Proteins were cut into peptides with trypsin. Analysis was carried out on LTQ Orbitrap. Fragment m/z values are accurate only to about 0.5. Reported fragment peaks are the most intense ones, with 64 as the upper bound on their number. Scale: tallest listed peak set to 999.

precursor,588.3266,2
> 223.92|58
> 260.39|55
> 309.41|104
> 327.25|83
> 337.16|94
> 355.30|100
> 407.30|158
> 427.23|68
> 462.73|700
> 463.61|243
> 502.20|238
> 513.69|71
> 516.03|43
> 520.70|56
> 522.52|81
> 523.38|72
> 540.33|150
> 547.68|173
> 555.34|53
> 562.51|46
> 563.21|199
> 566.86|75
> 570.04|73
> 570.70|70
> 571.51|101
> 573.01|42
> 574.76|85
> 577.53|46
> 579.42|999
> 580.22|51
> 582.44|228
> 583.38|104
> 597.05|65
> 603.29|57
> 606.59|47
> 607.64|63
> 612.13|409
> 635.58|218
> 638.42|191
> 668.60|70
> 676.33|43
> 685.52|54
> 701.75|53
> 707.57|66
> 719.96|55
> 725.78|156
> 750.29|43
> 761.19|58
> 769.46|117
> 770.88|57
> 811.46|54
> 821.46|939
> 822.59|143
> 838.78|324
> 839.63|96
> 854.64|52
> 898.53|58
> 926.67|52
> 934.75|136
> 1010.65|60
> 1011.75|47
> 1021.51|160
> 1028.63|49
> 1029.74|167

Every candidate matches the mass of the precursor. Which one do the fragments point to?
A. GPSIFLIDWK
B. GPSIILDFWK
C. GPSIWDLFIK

C

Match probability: 99%
Ions assigned: 260.39 = y2; 309.41 = y5-H2O^2; 327.25 = a4; 337.16 = b4-H2O; 355.30 = b4; 407.30 = y3; 579.42 = p-H2O^2; 635.58 = y5; 638.42 = b6-H2O; 769.46 = b7; 821.46 = y6; 822.59 = y6 13C; 898.53 = b8-H2O; 934.75 = y7; 1021.51 = y8; 1029.74 = b9